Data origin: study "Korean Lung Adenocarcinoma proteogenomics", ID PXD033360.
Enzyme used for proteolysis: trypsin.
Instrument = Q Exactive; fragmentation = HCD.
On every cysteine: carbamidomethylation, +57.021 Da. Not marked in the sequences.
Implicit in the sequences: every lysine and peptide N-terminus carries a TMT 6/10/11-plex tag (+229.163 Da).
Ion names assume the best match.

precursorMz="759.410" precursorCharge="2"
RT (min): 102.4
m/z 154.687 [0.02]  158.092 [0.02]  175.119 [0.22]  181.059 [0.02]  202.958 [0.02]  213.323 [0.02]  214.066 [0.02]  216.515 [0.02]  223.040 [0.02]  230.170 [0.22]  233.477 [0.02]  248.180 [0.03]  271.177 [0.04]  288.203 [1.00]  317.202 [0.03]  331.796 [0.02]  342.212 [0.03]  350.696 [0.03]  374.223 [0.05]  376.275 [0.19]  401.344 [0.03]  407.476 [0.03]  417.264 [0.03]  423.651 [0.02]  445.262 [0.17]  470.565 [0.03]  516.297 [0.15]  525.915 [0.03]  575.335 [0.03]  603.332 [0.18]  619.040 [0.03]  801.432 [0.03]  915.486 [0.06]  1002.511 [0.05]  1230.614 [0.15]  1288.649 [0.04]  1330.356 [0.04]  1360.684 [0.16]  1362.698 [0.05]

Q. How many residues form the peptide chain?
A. It has 14 residues.

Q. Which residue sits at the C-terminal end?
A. Arginine [R].

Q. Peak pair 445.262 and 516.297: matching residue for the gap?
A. The gap amounts to 71.035; the matching residue is alanine (A) at residue mass 71.037.

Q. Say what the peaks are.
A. y1 175.12, y2 288.20, y9 915.49, b1 317.20, b2 374.22, b3 445.26, b4 516.30, b5 603.33, b7 801.43, b12 1230.61, y1-NH3 158.09, y2-NH3 271.18, a3 417.26, a5 575.34, whole tag 230.17

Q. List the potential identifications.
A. SGAASPTGSAVDIR
Confidence: 99%

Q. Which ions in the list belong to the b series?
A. b1, b2, b3, b4, b5, b7 and b12.

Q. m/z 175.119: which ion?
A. The peak at m/z 175.119 is assigned to y1, which represents the last residue (R), charge 1+.